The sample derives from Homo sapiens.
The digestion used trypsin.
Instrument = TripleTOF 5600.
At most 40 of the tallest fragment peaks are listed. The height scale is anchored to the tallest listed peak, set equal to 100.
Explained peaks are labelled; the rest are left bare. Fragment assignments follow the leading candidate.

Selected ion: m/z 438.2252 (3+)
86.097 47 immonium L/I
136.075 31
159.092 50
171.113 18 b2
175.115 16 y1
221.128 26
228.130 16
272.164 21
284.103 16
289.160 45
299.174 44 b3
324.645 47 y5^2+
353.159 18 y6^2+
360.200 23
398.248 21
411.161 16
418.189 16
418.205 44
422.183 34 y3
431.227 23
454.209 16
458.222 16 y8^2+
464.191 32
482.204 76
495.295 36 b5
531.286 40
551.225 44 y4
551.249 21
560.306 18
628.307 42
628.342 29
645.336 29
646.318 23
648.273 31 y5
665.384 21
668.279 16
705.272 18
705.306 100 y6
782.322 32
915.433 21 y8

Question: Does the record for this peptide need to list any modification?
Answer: Yes, it bears carbamidomethylation on C10.

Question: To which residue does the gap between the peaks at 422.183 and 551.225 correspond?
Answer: The separation is 129.042, consistent with glutamate (E) at residue mass 129.043.

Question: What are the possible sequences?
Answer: VAQVPLGPEC[Carbamidomethyl]SR
ID confidence: 99%

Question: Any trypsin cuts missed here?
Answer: Zero.

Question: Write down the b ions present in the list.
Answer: b2, b3 and b5.